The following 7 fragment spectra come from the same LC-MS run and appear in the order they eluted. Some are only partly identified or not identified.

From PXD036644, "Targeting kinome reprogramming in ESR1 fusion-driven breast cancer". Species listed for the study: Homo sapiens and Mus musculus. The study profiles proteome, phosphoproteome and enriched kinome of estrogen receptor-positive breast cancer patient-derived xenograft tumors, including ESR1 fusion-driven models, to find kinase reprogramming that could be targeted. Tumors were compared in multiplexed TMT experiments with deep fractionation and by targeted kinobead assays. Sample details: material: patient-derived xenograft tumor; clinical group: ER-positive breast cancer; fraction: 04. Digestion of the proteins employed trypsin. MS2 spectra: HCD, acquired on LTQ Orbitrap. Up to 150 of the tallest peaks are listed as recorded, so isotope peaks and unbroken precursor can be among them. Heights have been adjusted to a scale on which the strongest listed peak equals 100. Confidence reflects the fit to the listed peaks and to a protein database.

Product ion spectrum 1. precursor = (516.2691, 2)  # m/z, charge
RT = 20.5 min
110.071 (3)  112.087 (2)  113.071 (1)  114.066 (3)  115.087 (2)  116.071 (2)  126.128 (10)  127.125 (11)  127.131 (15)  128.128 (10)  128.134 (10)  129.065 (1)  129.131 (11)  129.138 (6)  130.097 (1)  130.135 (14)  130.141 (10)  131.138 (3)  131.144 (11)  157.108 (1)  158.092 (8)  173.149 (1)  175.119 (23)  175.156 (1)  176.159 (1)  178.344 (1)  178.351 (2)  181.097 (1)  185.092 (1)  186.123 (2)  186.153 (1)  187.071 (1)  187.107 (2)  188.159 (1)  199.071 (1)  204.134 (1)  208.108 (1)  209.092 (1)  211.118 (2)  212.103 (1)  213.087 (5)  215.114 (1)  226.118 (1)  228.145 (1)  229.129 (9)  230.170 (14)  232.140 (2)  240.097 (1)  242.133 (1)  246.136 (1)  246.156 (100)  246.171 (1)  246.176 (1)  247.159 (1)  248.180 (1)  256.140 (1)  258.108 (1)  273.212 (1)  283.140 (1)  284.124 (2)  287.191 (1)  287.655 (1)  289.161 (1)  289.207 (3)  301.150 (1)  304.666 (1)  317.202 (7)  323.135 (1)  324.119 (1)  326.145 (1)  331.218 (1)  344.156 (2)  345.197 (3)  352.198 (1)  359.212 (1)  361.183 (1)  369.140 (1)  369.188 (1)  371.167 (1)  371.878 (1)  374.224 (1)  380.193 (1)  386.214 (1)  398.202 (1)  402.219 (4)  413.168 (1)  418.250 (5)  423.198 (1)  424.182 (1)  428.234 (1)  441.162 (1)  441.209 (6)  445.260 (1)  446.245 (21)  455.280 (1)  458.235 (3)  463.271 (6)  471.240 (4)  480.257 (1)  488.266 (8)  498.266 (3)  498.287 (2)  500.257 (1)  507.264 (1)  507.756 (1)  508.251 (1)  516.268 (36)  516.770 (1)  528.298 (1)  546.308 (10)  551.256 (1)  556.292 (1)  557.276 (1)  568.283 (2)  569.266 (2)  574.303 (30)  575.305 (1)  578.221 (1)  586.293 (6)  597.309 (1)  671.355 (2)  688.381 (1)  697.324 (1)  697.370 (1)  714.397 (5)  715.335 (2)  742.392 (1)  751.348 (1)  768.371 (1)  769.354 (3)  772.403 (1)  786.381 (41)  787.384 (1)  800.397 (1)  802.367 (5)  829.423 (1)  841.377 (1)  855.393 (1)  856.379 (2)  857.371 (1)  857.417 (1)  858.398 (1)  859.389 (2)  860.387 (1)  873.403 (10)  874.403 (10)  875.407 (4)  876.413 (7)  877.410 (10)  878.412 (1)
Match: [+229.1629]-SEQPDAR (95%)
Peak assignments: 175.12 [y1] | 246.16 [y2] | 361.18 [y3] | 458.24 [y4] | 586.29 [y5] | 715.34 [y6] | 317.20 [b1] | 446.25 [b2] | 574.30 [b3] | 671.36 [b4] | 786.38 [b5] | 857.42 [b6] | 157.11 [y1-H2O] | 158.09 [y1-NH3] | 228.15 [y2-H2O] | 229.13 [y2-NH3] | 344.16 [y3-NH3] | 441.21 [y4-NH3] | 568.28 [y5-H2O] | 569.27 [y5-NH3] | 697.32 [y6-H2O] | 428.23 [b2-H2O] | 556.29 [b3-H2O] | 557.28 [b3-NH3] | 768.37 [b5-H2O] | 769.35 [b5-NH3] | 289.21 [a1] | 418.25 [a2] | 546.31 [a3] | 829.42 [a6] | 507.26 [parent-H2O 2+] | 507.76 [parent-NH3 2+] | 516.27 [parent 2+] | 185.09 [internal PD-CO] | 187.07 [internal DA] | 213.09 [internal PD] | 226.12 [internal QP] | 240.10 [internal EQ-H2O] | 258.11 [internal EQ] | 284.12 [internal PDA] | 112.09 [imm. R-NH3] | 230.17 [cleaved tag] | 126.13 [reporter] | 127.13 [reporter] | 127.13 [reporter] | 128.13 [reporter] | 128.13 [reporter] | 129.13 [reporter] | 129.14 [reporter] | 130.14 [reporter] | 130.14 [reporter] | 131.14 [reporter] | 131.14 [reporter] | 247.16 [y2 isotope] | 516.77 [parent 2+ isotope] | 575.31 [b3 isotope] | 787.38 [b5 isotope]

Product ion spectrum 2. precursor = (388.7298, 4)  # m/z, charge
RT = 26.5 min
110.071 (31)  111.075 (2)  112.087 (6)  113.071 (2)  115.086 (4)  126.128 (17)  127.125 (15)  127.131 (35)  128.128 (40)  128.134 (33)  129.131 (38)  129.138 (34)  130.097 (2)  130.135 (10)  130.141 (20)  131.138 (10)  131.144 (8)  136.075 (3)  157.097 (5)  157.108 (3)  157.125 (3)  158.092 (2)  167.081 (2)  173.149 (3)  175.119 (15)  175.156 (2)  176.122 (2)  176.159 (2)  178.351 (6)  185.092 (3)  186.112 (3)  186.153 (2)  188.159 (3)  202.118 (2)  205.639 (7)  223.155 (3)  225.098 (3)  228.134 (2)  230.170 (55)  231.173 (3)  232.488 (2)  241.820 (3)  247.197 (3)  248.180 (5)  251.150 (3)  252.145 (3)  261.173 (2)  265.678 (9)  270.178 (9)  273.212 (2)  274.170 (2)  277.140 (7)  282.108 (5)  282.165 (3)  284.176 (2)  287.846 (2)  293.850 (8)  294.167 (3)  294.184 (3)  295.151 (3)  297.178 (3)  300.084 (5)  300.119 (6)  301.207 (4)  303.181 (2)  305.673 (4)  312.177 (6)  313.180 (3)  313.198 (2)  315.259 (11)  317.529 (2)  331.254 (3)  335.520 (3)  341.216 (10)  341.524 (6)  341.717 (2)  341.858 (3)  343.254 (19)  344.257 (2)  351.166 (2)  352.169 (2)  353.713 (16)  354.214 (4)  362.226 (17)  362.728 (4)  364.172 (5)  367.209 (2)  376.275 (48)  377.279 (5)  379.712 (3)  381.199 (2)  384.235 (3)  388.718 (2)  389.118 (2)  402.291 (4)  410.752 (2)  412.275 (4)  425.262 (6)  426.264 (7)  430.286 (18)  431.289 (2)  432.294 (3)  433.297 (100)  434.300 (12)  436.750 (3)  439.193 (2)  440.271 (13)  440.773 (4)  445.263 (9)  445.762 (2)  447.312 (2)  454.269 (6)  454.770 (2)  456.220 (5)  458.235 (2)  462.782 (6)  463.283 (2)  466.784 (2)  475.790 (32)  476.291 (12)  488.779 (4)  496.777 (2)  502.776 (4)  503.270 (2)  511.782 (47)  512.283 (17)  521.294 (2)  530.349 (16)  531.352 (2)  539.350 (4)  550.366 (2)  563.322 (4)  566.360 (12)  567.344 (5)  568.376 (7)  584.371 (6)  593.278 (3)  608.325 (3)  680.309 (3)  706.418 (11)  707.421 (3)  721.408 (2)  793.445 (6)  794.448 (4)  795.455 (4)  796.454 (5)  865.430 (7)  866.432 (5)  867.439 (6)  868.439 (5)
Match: [+229.1629]-LSHRPSDPGK[+229.1629] (95%)
Peak assignments: 376.28 [y1] | 433.30 [y2] | 530.35 [y3] | 265.68 [y3 2+] | 343.25 [b1] | 430.29 [b2] | 567.34 [b3] | 284.18 [b3 2+] | 362.23 [b4 2+] | 241.82 [b4 3+] | 410.75 [b5 2+] | 274.17 [b5 3+] | 454.27 [b6 2+] | 303.18 [b6 3+] | 511.78 [b7 2+] | 341.52 [b7 3+] | 412.28 [b2-H2O] | 706.42 [b4-NH3] | 353.71 [b4-NH3 2+] | 445.26 [b6-H2O 2+] | 502.78 [b7-H2O 2+] | 503.27 [b7-NH3 2+] | 315.26 [a1] | 402.29 [a2] | 539.35 [a3] | 157.10 [internal PS-CO] | 167.08 [internal PS-H2O] | 185.09 [internal PS] | 225.10 [internal SH] | 282.11 [internal PSD-H2O] | 294.17 [internal HR] | 300.12 [internal PSD] | 381.20 [internal SHR] | 456.22 [internal RPSD] | 110.07 [imm. H] | 112.09 [imm. R-NH3] | 230.17 [cleaved tag] | 126.13 [reporter] | 127.13 [reporter] | 127.13 [reporter] | 128.13 [reporter] | 128.13 [reporter] | 129.13 [reporter] | 129.14 [reporter] | 130.14 [reporter] | 130.14 [reporter] | 131.14 [reporter] | 131.14 [reporter] | 111.08 [imm. H isotope] | 231.17 [cleaved tag isotope] | 341.86 [b7 3+ isotope] | 344.26 [b1 isotope] | 354.21 [b4-NH3 2+ isotope] | 362.73 [b4 2+ isotope] | 377.28 [y1 isotope] | 431.29 [b2 isotope] | 434.30 [y2 isotope] | 445.76 [b6-H2O 2+ isotope] | 454.77 [b6 2+ isotope] | 512.28 [b7 2+ isotope] | 531.35 [y3 isotope] | 707.42 [b4-NH3 isotope]

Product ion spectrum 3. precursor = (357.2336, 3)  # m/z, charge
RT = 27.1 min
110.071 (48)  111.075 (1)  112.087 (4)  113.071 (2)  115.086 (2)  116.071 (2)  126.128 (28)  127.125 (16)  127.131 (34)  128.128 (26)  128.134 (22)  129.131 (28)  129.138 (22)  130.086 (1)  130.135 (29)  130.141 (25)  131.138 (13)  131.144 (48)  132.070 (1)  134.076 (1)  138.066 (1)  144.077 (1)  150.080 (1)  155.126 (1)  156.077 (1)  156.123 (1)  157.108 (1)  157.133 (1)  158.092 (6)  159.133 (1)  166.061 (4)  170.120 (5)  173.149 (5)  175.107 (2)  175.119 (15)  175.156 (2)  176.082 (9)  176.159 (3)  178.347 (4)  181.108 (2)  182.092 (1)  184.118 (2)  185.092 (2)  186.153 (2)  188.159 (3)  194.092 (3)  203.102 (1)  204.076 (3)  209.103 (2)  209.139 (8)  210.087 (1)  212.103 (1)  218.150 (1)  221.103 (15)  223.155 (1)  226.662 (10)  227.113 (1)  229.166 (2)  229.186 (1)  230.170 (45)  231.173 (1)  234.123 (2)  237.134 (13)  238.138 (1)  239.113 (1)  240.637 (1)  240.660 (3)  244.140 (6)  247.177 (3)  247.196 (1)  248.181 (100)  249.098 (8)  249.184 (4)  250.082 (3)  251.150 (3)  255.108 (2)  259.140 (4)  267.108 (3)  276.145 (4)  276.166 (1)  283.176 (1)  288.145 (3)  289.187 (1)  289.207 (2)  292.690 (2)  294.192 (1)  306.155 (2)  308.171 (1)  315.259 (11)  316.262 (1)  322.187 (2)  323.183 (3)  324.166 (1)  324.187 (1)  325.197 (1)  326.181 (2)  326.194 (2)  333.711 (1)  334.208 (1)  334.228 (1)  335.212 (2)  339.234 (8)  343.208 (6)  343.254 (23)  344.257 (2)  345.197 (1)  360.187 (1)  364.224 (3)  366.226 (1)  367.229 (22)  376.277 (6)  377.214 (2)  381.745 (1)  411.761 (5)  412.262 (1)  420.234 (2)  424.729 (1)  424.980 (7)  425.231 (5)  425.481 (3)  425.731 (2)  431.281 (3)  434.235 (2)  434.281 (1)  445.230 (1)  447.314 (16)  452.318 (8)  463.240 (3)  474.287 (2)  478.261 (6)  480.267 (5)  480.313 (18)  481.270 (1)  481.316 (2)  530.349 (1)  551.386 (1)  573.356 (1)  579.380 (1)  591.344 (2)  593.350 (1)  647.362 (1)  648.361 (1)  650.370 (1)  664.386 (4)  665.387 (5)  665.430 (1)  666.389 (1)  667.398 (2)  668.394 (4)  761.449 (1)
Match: no reliable match

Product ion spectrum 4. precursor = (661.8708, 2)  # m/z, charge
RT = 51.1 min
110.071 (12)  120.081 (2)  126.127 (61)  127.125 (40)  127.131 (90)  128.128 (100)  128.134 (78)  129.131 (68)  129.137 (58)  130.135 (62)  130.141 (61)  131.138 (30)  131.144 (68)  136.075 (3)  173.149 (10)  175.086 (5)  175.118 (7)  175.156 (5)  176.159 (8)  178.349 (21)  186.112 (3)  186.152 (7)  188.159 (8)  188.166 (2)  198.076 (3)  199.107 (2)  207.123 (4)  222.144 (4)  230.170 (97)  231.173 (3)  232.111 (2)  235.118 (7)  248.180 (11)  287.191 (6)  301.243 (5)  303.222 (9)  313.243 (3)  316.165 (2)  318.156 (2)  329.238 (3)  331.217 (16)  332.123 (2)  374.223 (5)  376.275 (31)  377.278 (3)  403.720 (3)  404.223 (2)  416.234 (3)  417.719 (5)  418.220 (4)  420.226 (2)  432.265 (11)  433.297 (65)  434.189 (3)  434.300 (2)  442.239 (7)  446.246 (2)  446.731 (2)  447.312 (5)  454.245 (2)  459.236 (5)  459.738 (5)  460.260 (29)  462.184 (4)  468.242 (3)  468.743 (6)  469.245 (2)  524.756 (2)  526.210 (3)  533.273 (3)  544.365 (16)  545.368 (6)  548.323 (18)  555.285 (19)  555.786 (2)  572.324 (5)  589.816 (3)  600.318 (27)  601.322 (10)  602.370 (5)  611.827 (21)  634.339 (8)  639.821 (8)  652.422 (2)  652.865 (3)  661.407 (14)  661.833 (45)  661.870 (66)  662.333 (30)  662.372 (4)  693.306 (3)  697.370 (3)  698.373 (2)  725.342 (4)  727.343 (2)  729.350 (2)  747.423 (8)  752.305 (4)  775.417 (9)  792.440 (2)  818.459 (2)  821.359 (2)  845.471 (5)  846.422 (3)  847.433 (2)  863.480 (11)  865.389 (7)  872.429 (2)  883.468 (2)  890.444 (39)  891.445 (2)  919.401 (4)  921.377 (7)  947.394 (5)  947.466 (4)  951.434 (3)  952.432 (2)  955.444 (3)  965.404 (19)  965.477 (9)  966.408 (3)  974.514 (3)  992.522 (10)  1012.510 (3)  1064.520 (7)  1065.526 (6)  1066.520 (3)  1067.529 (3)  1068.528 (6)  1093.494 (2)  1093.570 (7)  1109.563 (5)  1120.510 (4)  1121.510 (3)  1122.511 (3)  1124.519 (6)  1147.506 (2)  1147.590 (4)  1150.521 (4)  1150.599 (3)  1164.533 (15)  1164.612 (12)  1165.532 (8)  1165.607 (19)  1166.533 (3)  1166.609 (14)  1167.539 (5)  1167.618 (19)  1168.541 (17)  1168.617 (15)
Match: no reliable match

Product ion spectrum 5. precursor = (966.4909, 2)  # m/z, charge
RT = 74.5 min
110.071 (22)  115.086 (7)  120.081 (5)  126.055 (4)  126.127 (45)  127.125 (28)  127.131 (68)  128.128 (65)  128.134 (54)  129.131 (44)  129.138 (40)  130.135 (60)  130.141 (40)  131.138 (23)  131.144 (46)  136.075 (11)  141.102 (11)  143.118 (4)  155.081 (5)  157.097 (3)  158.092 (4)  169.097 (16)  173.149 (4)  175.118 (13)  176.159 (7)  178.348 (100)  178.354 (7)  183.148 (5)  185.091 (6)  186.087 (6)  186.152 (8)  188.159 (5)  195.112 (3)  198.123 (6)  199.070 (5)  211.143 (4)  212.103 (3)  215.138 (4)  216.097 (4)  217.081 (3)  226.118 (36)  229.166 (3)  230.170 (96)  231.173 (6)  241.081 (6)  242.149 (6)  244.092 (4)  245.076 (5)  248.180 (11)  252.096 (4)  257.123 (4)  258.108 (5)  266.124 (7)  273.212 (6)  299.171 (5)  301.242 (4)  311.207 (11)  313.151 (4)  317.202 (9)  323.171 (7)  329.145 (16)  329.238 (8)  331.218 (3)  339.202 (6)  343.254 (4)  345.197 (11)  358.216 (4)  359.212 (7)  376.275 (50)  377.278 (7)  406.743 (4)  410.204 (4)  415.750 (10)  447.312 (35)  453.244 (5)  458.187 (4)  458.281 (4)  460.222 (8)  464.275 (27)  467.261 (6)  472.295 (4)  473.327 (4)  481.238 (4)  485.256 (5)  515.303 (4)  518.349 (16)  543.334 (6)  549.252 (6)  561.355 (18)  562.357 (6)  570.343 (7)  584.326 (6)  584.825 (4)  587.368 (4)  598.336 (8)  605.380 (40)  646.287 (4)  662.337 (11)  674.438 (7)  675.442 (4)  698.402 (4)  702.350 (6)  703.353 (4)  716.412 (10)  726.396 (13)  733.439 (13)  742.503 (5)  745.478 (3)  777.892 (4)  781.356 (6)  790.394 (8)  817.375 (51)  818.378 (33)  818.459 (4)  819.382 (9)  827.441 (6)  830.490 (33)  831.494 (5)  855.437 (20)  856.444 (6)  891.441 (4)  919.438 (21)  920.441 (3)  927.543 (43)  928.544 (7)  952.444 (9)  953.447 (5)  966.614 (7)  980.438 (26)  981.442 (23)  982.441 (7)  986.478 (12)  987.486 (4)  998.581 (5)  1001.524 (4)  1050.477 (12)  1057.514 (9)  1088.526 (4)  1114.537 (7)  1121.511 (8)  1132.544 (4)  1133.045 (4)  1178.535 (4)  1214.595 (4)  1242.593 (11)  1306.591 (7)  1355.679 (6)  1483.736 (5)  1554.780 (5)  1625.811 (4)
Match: unknown

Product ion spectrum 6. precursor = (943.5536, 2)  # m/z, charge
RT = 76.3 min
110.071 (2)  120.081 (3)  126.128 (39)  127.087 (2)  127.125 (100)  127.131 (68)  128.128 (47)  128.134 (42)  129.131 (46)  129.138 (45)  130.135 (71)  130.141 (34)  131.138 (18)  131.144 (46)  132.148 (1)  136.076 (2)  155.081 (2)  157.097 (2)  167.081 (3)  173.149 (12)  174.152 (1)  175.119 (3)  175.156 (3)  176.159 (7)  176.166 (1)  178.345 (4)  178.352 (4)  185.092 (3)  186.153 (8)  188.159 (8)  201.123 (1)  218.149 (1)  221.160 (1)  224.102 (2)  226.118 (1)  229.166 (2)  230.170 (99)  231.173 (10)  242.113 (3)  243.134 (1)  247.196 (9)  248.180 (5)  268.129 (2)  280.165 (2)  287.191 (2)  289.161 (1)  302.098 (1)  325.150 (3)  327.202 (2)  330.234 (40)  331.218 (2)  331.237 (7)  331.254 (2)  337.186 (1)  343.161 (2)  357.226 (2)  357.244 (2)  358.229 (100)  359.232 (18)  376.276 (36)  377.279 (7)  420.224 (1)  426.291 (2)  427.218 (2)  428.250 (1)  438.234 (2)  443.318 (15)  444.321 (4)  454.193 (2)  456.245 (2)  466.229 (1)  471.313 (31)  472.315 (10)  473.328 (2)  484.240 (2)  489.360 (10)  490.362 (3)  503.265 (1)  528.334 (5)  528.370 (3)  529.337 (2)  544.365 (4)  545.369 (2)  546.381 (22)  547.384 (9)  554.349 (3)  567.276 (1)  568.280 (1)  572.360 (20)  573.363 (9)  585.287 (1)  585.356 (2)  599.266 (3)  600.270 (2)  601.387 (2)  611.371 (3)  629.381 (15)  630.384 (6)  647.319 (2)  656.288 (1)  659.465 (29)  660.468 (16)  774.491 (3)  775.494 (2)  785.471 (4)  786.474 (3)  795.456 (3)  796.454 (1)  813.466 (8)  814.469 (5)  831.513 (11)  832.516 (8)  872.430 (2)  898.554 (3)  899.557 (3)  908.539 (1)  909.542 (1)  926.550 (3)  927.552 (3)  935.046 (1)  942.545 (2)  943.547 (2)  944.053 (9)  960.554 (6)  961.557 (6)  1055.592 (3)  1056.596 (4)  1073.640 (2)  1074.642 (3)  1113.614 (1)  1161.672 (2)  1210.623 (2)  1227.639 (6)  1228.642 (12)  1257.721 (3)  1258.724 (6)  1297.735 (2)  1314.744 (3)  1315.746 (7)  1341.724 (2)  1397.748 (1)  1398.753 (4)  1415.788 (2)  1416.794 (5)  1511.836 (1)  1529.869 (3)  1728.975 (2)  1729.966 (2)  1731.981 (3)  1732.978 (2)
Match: unknown

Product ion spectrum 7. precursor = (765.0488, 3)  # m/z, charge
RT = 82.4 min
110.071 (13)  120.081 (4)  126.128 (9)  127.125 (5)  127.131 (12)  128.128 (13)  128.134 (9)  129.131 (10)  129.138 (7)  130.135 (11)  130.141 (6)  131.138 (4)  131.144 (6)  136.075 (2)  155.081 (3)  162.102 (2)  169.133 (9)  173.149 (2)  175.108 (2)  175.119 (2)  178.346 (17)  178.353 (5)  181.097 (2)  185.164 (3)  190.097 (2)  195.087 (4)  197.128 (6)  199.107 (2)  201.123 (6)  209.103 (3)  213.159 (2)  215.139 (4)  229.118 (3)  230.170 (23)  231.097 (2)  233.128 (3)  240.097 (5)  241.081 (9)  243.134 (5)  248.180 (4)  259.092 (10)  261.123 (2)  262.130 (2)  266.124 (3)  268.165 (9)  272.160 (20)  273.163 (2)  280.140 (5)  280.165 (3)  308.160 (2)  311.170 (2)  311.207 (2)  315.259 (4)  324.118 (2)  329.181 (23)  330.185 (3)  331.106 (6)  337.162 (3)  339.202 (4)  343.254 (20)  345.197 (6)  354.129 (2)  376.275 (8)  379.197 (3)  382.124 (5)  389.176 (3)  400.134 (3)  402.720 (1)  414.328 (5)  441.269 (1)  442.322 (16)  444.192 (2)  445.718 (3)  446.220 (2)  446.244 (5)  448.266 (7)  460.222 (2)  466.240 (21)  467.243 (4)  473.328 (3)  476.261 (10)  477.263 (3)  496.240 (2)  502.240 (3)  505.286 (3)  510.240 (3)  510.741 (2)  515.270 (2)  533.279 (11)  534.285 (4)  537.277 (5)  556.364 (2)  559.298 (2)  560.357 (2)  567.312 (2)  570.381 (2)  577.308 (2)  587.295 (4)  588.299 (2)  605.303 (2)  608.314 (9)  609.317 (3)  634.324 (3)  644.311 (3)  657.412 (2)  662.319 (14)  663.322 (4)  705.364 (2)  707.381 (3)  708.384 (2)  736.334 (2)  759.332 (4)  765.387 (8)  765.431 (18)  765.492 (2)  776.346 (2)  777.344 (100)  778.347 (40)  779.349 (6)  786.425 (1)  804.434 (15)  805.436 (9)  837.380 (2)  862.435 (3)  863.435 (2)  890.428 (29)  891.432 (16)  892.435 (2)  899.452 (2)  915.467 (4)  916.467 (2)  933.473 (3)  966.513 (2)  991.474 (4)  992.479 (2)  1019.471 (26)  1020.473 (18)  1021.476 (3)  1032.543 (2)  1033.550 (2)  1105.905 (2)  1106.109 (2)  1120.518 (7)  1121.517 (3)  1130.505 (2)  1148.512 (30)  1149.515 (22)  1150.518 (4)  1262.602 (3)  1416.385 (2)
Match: unassigned